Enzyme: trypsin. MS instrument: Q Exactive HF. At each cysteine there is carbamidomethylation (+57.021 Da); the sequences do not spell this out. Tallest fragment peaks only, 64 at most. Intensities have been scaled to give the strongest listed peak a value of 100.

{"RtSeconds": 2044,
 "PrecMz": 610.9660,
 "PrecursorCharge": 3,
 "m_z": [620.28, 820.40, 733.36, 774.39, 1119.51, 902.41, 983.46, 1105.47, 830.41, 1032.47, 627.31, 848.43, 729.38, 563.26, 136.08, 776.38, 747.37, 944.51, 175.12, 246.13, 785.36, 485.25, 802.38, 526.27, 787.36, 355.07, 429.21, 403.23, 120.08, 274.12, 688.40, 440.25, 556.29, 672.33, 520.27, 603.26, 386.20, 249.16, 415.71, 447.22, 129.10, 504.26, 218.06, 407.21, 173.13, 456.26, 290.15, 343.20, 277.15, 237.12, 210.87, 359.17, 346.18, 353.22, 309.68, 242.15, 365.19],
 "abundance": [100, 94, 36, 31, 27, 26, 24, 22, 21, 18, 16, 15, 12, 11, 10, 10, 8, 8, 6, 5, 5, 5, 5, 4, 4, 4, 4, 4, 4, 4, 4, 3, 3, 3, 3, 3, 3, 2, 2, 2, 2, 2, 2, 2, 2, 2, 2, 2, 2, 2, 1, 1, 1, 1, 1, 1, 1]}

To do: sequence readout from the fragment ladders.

The precursor sits at m/z 610.9660 with charge 3+, so the neutral mass is 1829.876 Da.

y ions in order from the C-terminus, measured from water plus a proton (19.018):
y1 175.12: +156.10 = R
y2 290.15: +115.03 = D
y3 403.23: +113.08 = L/I
y4 563.26: +160.03 = C(+57.02)
y5 620.28: +57.02 = G
y6 733.36: +113.08 = L/I
y7 820.40: +87.04 = S
y8 983.46: +163.06 = Y
What remains between the final y ion and the whole peptide (MH+)? 847.42 = a gap of unknown composition

From the N-terminus, the b series, with one proton (1.007) as its origin:
b2 274.12: +273.11 = maybe C(+57.02) + L/I, or S + W; order not shown
b(n) 747.37: +473.25 = a gap of unknown composition
b(n) 848.43: +101.06 = T

So far the sequence reads [273.11][473.25]TYSLGCLDR, with masses in place of the unread parts. I and L are not distinguished.

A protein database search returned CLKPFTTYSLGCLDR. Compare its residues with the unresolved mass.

C[Carbamidomethyl]L accounts for the 273.11 gap (calc. 273.115).
KPFT accounts for the 473.25 gap (calc. 473.264).
Peptide mass: 1829.880 Da (calculated).

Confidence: 99%
Peak labels: y1 at 175.12 | y2 at 290.15 | y3 at 403.23 | y4 at 563.26 | y5 at 620.28 | y6 at 733.36 | y7 at 820.40 | y8 at 983.46 | b2 at 274.12 | b6 at 747.37 | b7 at 848.43 | y3-NH3 at 386.20 | y5-NH3 at 603.26 | y7-H2O at 802.38 | b6-H2O at 729.38 | b6-H2O²⁺ at 365.19 | b7-H2O²⁺ at 415.71 | a2 at 246.13 | internal GC at 218.06 | internal PFT at 346.18 | internal PFTT at 447.22 | immonium F at 120.08 | immonium Y at 136.08